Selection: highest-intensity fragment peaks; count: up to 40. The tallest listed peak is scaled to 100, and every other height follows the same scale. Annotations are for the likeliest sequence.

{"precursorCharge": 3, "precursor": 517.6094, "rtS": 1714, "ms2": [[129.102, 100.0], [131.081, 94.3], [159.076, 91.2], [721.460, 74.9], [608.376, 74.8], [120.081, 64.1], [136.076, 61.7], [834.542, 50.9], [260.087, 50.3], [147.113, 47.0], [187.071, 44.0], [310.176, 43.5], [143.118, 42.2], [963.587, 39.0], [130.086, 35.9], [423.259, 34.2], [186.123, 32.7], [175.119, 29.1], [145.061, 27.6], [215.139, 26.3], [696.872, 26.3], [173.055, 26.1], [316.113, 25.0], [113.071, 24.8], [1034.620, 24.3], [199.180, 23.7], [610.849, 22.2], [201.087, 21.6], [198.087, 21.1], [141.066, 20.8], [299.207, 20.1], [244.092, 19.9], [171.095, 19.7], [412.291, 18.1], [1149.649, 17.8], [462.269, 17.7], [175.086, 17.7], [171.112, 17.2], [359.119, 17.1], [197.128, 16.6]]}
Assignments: y1-18 at 129.10, y1-17 at 130.09, a2 at 131.08, immonium Y at 136.08, b2-18 at 141.07, int IG-28 at 143.12, int SG at 145.06, y1 at 147.11, b2 at 159.08, int IG at 171.11, int GD at 173.06, int GK at 186.12, int DA at 187.07, b3-18 at 198.09, int AE at 201.09, int GDA at 244.09, int SGD at 260.09, int IGK at 299.21, y2 at 310.18, int DAE at 316.11, int GDAD at 359.12, int IIGK at 412.29, y3 at 423.26, int GKLY at 462.27, y5 at 608.38, y11^2 at 610.85, y13^2 at 696.87, y6 at 721.46, y7 at 834.54, y8 at 963.59, y9 at 1034.62, y10 at 1149.65
Best candidate: ASGDADAEIIGKLYK - 99%
Theoretical neutral mass: 1549.7988 Da; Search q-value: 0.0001; Observed mass: 1549.806 Da; Residues the ladder does not order: A1-S2, G3-D4, G11-K12

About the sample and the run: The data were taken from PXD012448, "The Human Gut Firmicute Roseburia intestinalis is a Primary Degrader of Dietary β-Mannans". The sample derives from Roseburia intestinalis L1-82. Sample details: strain: L1-82; genome: PRJNA30005; medium: YCFA with 0.5% glucose; time: mid-exponential phase. Digestion protease: trypsin. The instrument was Q Exactive, and the fragmentation method was HCD.